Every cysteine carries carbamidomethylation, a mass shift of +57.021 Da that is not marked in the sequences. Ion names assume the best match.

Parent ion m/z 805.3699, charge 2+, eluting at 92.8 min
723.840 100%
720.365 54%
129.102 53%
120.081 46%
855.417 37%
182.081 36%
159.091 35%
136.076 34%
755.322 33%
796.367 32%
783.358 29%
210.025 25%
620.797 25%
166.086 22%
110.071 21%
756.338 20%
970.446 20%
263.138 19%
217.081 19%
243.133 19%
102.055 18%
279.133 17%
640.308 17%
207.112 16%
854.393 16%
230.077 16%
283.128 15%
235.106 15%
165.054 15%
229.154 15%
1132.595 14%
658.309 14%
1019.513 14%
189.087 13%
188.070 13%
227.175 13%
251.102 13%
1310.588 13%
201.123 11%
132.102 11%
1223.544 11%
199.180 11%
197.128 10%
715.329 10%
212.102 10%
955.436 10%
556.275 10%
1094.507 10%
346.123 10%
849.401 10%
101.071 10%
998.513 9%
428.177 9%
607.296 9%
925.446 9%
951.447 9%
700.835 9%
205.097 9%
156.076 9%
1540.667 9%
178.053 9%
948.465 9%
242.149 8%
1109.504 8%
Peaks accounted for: 101.07 imm(Q) | 102.06 imm(E) | 136.08 imm(Y) | 159.09 imm(W) | 182.08 y1 | 283.13 y2 | 556.28 b8(2+) | 620.80 b9(2+) | 640.31 b4 | 755.32 b5 | 756.34 y6 | 796.37 precursor-18(2+) | 854.39 b6 | 855.42 y7 | 955.44 b7 | 970.45 y8 | 1094.51 b8-17 | 1109.50 y9-17 | 1223.54 b9-17 | 1310.59 b10-17
Sequence: [Gln->pyro-Glu]-QWWRDVTRESTY
ID confidence: 0.99
PTMs: cyclisation to pyroglutamate on the N-terminus
Formula: C73H100N20O22
Calculated monoisotopic mass: 1608.7321 Da
Precursor mass error: -4.3 ppm
Bond coverage: 8 of 11
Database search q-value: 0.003
From protein: Cytochrome c oxidase subunit 3 (MT-CO3, P00414)
Observed mass: 1608.725 Da
Stretches of unproven order: Q1-R4

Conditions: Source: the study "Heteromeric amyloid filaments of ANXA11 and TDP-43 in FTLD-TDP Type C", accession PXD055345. Derived from Homo sapiens. Digestion of the proteins employed chymotrypsin. MS instrument: Q Exactive Plus | fragmentation: HCD.